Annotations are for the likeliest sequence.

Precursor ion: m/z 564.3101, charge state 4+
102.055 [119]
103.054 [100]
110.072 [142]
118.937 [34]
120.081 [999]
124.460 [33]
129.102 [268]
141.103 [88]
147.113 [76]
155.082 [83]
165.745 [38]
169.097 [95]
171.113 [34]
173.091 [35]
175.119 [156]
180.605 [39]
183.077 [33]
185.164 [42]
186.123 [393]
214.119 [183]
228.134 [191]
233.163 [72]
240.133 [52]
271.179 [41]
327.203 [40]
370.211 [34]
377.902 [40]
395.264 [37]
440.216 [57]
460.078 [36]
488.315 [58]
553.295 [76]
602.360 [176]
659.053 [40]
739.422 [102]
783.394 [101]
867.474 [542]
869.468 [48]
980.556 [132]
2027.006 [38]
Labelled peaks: 175.12 is y1, 488.32 is y4, 602.36 is y5, 739.42 is y6, 370.21 is y6^2, 867.47 is y8, 980.56 is y9, 183.08 is b2-18, 440.22 is b4-18, 553.30 is b5-18, 102.06 is a1, 173.09 is a2, 171.11 is IG internal, 186.12 is NV-28 internal, 214.12 is NV internal, 228.13 is LN internal, 327.20 is LNV internal, 110.07 is H immonium, 120.08 is F immonium
Interpretation: EAEKITEFLNVIGAHNSLLR 0.90
Mods: none; Elemental formula: C100H164N28O31; Precursor error: -0.2 ppm; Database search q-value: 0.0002; Residues whose order the peaks leave open: E1-V11, G13-A14, S17-L19

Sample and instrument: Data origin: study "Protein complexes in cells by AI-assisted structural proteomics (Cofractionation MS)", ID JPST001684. Material from Bacillus subtilis subsp. subtilis str. 168 was analysed. Sample details: strain: 168. Protease: trypsin. MS instrument: Q Exactive.